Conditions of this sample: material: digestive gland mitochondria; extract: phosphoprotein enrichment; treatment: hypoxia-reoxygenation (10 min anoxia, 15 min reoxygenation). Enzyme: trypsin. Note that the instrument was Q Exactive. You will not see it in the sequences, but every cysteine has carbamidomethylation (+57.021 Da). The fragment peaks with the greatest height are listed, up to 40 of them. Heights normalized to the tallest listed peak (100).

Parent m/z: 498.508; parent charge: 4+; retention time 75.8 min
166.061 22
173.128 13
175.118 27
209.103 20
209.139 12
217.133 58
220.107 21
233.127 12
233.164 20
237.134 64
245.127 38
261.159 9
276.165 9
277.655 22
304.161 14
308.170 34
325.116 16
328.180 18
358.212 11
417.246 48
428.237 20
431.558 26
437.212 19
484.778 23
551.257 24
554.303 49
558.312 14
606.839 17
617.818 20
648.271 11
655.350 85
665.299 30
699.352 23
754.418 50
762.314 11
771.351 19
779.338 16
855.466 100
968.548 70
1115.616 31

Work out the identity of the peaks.
175.118 y1; 304.161 y2; 417.246 y3; 554.303 y4; 277.655 y4^2; 655.350 y5; 328.180 y5^2; 754.418 y6; 855.466 y7; 428.237 y7^2; 968.548 y8; 484.778 y8^2; 1115.616 y9; 558.312 y9^2; 606.839 y10^2; 237.134 b2; 308.170 b3; 437.212 b4; 551.257 b5; 665.299 b6; 779.338 b7; 648.271 b6-NH3; 762.314 b7-NH3; 209.139 a2; 209.103 int HA; 217.133 int PF-CO; 233.164 int FL-CO; 245.127 int PF; 261.159 int FL; 358.212 int PFL

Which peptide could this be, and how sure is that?
VHAENNNPFLTVTHLER
Reliability: 99%

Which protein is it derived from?
Dolichyl-diphosphooligosaccharide--protein glycosyltransferase subunit 1 (MEDL_18296, A0A8S3R481), residues 752 to 768; the same sequence is also encoded elsewhere (other genes: 1).